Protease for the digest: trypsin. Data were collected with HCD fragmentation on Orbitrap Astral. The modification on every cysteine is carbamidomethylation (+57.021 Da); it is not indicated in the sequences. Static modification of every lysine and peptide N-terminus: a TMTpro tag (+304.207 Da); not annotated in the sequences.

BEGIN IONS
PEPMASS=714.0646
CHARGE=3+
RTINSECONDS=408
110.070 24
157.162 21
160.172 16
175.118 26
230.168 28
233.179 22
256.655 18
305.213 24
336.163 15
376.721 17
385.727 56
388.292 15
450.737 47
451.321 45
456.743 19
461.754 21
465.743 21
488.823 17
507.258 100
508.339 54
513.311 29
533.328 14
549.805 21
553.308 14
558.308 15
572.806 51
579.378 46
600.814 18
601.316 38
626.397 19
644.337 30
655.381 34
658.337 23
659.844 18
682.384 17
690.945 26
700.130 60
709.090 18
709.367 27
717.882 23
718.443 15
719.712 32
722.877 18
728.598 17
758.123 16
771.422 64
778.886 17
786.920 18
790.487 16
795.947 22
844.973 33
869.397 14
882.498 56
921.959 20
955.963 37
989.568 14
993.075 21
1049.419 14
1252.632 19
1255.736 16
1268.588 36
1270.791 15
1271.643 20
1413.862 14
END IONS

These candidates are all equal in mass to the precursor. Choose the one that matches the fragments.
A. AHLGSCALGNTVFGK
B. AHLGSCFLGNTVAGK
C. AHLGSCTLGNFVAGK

C
Matched ions (b and y): 6 for A, 7 for B and 10 for C.

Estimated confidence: 99%
Marked peaks: 110.070 = imm H; 305.213 = whole tag; 376.721 = b5-H2O++; 385.727 = b5++; 451.321 = y1; 456.743 = b6-H2O++; 465.743 = b6++; 507.258 = b7-H2O++; 508.339 = y2; 513.311 = b2; 572.806 = b8++; 579.378 = y3; 601.316 = b9++; 626.397 = b3; 658.337 = b10++; 722.877 = b11-H2O++